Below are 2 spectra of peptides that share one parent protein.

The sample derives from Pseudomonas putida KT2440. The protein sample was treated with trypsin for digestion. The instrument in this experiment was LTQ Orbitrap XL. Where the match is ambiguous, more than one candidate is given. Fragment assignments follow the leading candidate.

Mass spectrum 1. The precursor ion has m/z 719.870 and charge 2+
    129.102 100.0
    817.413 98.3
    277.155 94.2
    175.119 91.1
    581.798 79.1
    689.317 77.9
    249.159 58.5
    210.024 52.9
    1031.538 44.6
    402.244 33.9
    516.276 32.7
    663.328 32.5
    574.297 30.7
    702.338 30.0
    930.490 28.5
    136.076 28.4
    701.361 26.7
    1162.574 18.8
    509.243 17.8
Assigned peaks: 136.076 is immonium Y | 175.119 is y1 | 249.159 is a2 | 277.155 is b2 | 402.244 is y4 | 509.243 is b4 | 516.276 is y10^2+ | 574.297 is y6 | 581.798 is y11^2+ | 663.328 is y12^2+ | 689.317 is y7 | 817.413 is y8 | 930.490 is y9 | 1031.538 is y10 | 1162.574 is y11
Peptide call: LYMTLKDGDAVGR
Reliability: 0.99
Alternative assignments: none in contention

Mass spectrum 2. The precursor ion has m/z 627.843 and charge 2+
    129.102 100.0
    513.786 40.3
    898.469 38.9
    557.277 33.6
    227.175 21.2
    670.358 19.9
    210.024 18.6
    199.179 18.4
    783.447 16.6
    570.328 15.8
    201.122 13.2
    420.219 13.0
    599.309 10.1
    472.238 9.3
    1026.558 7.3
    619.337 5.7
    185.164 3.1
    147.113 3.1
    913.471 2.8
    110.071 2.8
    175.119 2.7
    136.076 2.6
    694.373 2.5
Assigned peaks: 110.071 is immonium H | 175.119 is y1 | 199.179 is int. LL-28 | 201.122 is a2 | 227.175 is int. LL | 420.219 is y4 | 472.238 is b4 | 513.786 is y9^2+ | 557.277 is y5 | 570.328 is y10^2+ | 670.358 is y6 | 783.447 is y7 | 898.469 is y8 | 1026.558 is y9
Peptide call: DLKDLLHSASR
Reliability: 0.99
Alternative assignments: none in contention

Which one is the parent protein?
Glycosyl transferase (PP_1786, Q88LZ0).

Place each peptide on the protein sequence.
DLKDLLHSASR (915-925), LYMTLKDGDAVGR (1131-1143).

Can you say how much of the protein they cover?
Covered residues: 24/1147 (2%).